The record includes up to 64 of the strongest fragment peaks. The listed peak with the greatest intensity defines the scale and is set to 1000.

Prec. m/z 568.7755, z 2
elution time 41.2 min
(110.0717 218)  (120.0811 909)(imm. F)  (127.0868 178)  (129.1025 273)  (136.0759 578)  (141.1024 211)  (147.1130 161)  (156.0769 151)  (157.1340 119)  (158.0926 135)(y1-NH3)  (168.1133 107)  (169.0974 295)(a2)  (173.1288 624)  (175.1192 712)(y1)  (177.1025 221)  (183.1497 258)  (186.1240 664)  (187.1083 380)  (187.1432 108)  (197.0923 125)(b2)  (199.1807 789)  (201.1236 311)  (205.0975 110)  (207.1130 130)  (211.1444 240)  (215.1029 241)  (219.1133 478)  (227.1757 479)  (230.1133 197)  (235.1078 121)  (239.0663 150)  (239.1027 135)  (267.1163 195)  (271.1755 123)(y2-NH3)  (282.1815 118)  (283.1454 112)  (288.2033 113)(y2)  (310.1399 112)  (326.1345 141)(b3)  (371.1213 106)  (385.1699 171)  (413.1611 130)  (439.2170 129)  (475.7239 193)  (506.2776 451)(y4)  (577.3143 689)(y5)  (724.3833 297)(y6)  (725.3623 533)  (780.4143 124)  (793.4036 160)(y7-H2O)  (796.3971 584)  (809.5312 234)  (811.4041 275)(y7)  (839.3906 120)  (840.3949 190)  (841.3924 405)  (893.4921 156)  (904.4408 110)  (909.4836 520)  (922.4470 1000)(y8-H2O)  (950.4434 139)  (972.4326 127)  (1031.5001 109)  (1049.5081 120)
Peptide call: N[-17.0265]VESFASMLR
How sure: likely
Precursor neutral mass: 1135.536 Da

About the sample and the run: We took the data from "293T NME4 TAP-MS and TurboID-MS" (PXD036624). The biological material was derived from Homo sapiens. Conditions of this sample: strain: HEK293T; material: cells; treatment: bait: NME4. The digestion used trypsin. Fragment spectra were generated by HCD and measured on Q Exactive HF.